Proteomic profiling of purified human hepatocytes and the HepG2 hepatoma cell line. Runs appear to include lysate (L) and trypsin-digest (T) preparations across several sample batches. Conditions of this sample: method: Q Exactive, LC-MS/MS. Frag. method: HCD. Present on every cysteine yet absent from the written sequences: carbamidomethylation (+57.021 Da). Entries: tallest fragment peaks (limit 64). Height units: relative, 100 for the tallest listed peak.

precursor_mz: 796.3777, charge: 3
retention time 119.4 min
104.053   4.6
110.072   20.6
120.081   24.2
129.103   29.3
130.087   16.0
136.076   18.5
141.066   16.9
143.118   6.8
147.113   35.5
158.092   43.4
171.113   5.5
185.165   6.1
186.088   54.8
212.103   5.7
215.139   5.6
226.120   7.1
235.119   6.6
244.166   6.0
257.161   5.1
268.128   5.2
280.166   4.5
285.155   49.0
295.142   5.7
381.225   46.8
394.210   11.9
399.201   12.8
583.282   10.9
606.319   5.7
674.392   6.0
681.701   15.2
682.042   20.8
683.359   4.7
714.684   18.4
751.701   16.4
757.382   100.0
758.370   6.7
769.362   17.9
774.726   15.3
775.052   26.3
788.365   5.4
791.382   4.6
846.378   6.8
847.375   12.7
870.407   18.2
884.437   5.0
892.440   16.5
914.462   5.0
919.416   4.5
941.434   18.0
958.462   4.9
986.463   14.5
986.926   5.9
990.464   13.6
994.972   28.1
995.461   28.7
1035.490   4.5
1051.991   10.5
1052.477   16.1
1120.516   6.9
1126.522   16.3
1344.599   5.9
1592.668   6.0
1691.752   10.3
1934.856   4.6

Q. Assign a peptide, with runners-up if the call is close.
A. NAVNPTVVM(ox)TSMGQATWSDPHK (probable, 90%) or NAVNPTVVMTSM(ox)GQATWSDPHK (outside chance, 10%)
Too few site-determining ions to place the modification firmly.

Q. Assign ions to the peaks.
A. 104.053 = Imm-M, 110.072 = Imm-H, 129.103 = y1-H2O, 130.087 = y1-NH3, 143.118 = AV-CO internal, 147.113 = y1, 158.092 = a2, 171.113 = AV internal, 186.088 = b2, 212.103 = NP internal, 235.119 = PH internal, 257.161 = a3, 268.128 = b3-NH3, 285.155 = b3, 381.225 = y3, 399.201 = b4, 583.282 = y5, 769.362 = y6, 846.378 = y15++, 870.407 = y7, 941.434 = y8, 986.463 = y18-NH3++, 994.972 = y18++, 1051.991 = y19++, 1052.477 = y9-NH3, 1126.522 = y10, 1344.599 = y12, 1592.668 = y14, 1691.752 = y15

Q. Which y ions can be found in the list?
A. y1, y3, y5, y6, y7, y8, y10, y12, y14, y15, y18 and y19.